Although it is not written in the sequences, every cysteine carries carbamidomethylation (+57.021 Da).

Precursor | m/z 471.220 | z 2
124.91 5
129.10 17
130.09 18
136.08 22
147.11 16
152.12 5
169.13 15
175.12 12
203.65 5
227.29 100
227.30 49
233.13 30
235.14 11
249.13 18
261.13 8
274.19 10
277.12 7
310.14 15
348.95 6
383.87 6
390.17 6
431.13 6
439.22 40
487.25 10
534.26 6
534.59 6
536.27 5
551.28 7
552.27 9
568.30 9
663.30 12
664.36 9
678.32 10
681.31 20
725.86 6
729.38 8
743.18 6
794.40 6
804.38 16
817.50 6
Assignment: M[Oxidation]LEEIM[Dioxidation]K 90%
Modifications: oxidation on M1 and dioxidation on M6; Explained intensity: 37%; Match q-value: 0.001; Source protein: Fibrinogen gamma chain (FGG, P02679); Location: 115-121; Species: Homo sapiens; Neutral mass: 940.425 Da
Ions assigned:
124.91 5 ?
129.10 17 y1-H2O
130.09 18 y1-NH3
136.08 22 ?
147.11 16 y1
152.12 5 ?
169.13 15 ?
175.12 12 ?
203.65 5 ?
227.29 100 ?
227.30 49 ?
233.13 30 a2
235.14 11 ?
249.13 18 ?
261.13 8 b2
274.19 10 ?
277.12 7 ?
310.14 15 y2
348.95 6 ?
383.87 6 ?
390.17 6 b3
431.13 6 ?
439.22 40 precursor-CH4SO++
487.25 10 ?
534.26 6 y4-H2O
534.59 6 ?
536.27 5 ?
551.28 7 ?
552.27 9 y4
568.30 9 b5-CH4SO
663.30 12 y5-H2O
664.36 9 ?
678.32 10 ?
681.31 20 y5
725.86 6 ?
729.38 8 ?
743.18 6 ?
794.40 6 y6
804.38 16 ?
817.50 6 ?

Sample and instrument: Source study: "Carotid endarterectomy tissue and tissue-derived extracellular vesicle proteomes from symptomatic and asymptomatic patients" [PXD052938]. Species of origin: Homo sapiens. Proteolytic enzyme: trypsin. MS2 spectra: HCD, acquired on Orbitrap Exploris 480.